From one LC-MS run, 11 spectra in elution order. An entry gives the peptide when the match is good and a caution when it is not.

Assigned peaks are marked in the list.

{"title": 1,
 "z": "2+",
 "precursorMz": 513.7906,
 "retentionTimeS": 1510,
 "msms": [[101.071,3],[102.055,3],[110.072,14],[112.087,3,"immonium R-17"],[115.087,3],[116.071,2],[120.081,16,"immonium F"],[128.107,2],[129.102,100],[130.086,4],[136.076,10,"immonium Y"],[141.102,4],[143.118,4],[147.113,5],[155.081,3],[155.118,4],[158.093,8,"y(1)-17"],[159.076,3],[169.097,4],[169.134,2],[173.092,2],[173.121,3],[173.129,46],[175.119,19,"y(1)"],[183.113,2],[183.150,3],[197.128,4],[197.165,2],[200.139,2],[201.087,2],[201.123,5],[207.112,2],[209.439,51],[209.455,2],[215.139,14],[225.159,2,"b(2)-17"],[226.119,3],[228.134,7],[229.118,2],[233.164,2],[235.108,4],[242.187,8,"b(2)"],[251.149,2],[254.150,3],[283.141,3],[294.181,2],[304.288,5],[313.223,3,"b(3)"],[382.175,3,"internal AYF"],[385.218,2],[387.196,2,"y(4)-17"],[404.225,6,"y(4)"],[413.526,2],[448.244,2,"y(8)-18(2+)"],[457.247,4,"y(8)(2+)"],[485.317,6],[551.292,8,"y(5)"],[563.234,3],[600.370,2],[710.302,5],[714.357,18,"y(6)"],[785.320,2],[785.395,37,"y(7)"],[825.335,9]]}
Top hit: LKAYFASAR
Chance of being right: 95%
Chemical formula: C48H75N13O12
Backbone bonds with an ion: 6 of 8
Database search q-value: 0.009
Precursor neutral mass: 1025.567 Da
Order taken from the database: A6-A8

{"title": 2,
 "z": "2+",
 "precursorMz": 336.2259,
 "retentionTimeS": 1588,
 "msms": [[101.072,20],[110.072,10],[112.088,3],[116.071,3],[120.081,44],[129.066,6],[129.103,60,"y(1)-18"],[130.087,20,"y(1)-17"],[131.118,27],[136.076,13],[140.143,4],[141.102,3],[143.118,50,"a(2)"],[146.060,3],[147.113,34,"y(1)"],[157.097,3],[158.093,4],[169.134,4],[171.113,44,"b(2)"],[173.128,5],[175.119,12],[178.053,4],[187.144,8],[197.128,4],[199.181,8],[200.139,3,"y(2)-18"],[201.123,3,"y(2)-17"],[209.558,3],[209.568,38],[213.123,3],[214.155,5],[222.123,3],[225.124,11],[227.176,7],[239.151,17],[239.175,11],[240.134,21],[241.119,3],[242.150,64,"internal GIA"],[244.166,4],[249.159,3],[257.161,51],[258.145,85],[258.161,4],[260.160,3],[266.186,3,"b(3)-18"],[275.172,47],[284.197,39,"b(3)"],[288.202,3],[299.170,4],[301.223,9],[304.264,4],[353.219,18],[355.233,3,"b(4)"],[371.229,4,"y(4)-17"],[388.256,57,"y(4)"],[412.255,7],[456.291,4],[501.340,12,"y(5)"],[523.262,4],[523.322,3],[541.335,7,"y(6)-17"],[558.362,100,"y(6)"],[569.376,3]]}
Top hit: LGIAVAK
Chance of being right: 80%
Precursor neutral mass: 670.437 Da

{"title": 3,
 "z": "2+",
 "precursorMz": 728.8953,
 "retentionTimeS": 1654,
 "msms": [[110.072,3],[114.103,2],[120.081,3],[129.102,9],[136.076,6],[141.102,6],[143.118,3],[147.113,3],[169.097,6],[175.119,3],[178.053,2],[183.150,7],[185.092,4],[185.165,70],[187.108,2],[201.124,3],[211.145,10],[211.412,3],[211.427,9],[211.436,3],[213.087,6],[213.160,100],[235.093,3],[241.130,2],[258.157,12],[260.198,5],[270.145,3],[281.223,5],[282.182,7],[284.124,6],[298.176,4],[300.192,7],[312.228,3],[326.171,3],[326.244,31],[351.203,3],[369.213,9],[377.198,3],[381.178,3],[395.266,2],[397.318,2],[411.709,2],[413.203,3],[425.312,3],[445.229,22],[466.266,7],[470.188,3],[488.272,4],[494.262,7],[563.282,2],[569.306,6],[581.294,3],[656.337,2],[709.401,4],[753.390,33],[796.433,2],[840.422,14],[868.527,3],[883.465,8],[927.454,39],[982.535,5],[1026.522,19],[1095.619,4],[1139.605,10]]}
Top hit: no reliable match
Precursor neutral mass: 1455.776 Da

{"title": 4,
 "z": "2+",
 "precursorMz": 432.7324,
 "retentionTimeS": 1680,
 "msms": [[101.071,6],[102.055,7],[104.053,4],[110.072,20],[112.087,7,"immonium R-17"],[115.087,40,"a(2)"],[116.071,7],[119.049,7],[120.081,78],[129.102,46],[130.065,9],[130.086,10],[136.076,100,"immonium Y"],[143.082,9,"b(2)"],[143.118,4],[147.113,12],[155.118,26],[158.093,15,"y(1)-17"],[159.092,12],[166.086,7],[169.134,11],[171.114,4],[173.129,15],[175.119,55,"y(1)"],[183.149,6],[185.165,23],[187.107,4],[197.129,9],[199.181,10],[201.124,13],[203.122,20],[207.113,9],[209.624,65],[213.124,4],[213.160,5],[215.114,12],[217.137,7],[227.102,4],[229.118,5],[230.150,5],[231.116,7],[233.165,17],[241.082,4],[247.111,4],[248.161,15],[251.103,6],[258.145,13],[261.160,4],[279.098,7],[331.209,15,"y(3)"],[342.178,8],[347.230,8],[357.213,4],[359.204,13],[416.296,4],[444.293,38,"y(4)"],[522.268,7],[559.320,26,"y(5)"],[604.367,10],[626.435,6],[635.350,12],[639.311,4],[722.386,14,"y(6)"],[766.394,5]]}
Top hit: AAYDLGVR
Chance of being right: 85%
Chemical formula: C38H61N11O12
Backbone bonds with an ion: 5 of 7
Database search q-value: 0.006
Precursor neutral mass: 863.450 Da
Order taken from the database: G6-V7

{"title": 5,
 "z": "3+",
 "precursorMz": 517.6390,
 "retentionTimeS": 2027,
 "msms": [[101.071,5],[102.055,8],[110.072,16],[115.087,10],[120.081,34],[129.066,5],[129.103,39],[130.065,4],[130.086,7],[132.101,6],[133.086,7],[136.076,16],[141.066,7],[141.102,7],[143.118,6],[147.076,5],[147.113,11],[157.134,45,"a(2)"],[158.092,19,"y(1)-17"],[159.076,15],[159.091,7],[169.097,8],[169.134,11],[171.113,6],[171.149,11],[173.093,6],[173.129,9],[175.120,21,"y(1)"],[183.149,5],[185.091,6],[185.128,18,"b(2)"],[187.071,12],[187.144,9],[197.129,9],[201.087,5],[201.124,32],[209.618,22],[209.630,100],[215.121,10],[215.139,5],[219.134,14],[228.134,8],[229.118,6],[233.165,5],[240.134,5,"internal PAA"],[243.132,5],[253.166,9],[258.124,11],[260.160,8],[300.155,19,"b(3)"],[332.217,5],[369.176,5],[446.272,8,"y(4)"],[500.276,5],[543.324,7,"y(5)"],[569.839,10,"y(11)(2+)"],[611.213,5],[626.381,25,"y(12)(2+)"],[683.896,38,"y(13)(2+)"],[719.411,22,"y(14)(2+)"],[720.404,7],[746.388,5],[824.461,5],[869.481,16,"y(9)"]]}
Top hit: LADLLRPAASPVTAR
Chance of being right: 99%
Chemical formula: C68H119N21O20
Backbone bonds with an ion: 8 of 14
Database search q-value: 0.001
Precursor neutral mass: 1549.895 Da
Order taken from the database: L5-R6, P7-S10, V12-A14

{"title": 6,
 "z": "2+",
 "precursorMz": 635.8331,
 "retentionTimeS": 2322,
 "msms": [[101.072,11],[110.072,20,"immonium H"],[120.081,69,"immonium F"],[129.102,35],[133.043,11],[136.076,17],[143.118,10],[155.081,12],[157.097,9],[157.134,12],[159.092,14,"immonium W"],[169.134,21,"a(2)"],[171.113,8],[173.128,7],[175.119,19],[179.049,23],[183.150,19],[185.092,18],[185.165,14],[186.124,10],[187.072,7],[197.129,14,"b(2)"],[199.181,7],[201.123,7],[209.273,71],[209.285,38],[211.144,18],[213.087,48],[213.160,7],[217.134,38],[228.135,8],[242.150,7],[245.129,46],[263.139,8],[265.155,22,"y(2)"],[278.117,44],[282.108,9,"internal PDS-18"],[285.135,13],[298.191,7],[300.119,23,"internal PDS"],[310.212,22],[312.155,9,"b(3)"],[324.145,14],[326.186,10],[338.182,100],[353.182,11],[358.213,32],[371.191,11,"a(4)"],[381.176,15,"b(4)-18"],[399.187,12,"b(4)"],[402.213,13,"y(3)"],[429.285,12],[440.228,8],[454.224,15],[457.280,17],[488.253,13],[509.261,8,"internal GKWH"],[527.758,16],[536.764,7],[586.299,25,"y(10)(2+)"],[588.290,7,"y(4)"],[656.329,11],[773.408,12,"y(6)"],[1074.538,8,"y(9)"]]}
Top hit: VPDSVGKWHFV
Chance of being right: 98%
Chemical formula: C61H87N15O15
Backbone bonds with an ion: 8 of 10
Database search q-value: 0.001
Precursor neutral mass: 1269.652 Da
Order taken from the database: G6-K7, F10-V11

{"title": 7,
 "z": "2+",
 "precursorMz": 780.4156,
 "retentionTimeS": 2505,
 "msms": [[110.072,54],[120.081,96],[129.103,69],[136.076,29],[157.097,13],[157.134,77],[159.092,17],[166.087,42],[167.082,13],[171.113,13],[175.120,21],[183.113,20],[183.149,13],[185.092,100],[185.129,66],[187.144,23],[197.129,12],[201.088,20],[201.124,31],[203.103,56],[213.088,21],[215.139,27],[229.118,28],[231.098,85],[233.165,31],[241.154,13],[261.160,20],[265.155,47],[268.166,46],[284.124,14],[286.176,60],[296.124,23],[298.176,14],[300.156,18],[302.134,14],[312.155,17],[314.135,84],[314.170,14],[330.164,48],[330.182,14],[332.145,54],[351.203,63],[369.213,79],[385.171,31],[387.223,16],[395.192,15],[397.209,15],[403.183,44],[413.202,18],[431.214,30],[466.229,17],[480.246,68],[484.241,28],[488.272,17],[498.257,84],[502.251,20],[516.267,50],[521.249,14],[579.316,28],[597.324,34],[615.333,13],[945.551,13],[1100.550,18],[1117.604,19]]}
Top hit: no confident match
Precursor neutral mass: 1558.817 Da

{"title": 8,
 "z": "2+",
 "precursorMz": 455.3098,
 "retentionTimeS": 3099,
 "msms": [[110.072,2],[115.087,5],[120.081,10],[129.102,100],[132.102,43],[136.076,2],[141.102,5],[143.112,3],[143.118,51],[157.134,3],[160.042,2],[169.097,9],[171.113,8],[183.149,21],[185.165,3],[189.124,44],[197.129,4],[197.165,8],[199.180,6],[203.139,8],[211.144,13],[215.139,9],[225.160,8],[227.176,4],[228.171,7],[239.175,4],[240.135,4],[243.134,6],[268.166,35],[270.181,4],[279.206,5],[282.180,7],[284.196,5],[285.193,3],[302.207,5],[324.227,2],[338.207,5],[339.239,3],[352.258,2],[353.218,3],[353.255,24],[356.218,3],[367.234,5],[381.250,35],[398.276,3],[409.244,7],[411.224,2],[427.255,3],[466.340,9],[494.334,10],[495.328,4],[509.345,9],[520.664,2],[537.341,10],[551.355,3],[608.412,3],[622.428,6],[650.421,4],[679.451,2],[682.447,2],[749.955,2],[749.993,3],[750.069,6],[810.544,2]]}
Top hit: unknown
Precursor neutral mass: 908.605 Da

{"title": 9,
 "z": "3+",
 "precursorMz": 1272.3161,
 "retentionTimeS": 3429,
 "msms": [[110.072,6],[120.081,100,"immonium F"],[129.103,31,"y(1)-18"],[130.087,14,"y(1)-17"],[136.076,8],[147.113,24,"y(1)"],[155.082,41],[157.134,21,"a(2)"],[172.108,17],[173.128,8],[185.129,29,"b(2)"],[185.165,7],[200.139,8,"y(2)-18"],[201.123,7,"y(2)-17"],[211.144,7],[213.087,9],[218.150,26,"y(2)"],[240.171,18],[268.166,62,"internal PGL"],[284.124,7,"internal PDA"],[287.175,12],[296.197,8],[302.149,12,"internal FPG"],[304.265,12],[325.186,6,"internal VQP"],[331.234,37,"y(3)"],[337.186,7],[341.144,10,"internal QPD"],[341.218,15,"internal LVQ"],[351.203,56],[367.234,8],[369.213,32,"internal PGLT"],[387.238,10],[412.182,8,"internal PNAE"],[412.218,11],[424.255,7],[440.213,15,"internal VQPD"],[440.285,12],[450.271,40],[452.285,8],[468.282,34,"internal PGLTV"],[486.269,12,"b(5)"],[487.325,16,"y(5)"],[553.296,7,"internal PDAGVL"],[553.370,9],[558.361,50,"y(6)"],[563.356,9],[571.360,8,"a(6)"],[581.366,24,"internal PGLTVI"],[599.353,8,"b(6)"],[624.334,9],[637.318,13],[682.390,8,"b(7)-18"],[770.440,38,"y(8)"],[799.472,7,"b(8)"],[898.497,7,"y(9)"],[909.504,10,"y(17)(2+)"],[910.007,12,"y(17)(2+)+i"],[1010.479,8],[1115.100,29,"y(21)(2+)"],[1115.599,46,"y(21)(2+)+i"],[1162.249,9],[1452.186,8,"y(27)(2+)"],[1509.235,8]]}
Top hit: LAFPGLTVIGEEDEDPNAEPLRPDELVQPDAGVLAK
Chance of being right: 90%
Chemical formula: C169H268N42O58
Backbone bonds with an ion: 14 of 35
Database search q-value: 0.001
Precursor neutral mass: 3813.926 Da
Order taken from the database: L1-A2, F3-G5, T7-V8, G10-D15, P16-E19, P20-V27, P29-D30, G32-V33

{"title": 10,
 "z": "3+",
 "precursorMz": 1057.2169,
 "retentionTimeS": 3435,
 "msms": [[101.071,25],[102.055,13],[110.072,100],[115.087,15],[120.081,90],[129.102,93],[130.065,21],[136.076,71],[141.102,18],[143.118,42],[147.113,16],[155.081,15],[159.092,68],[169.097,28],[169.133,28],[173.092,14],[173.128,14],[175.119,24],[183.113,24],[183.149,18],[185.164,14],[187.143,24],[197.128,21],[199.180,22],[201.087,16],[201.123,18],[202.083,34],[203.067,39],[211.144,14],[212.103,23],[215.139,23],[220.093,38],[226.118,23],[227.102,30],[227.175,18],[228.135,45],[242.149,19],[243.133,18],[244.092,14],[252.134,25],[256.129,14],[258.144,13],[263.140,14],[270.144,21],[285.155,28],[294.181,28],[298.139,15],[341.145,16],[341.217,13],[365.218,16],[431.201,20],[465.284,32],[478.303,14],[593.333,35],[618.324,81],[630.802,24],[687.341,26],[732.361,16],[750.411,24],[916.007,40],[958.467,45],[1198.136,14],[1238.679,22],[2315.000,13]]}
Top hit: no confident match
Precursor neutral mass: 3168.629 Da

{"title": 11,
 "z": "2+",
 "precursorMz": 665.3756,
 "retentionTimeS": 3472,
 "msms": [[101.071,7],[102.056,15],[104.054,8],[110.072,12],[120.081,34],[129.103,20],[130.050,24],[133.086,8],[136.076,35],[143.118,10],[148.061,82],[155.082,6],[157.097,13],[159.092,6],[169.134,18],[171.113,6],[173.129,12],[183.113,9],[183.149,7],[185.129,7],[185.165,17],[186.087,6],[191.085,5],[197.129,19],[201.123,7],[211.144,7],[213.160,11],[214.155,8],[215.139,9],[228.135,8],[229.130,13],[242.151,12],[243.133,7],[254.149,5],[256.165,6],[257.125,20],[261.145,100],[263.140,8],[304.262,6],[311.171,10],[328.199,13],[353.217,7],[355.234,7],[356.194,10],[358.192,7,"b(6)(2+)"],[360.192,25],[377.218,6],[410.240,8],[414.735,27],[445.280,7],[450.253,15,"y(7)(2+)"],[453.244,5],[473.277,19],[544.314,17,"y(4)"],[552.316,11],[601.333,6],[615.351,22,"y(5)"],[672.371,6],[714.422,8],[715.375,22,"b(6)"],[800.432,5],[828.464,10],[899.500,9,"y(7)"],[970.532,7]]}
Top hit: KTNSRQAQQLR
Chance of being right: 25%
Precursor neutral mass: 1328.737 Da

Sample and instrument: The sample was sourced from Macrostomum lignano. The sample: strain: DV1. The protein sample was treated with trypsin for digestion. Spectra were recorded on Q Exactive using HCD fragmentation.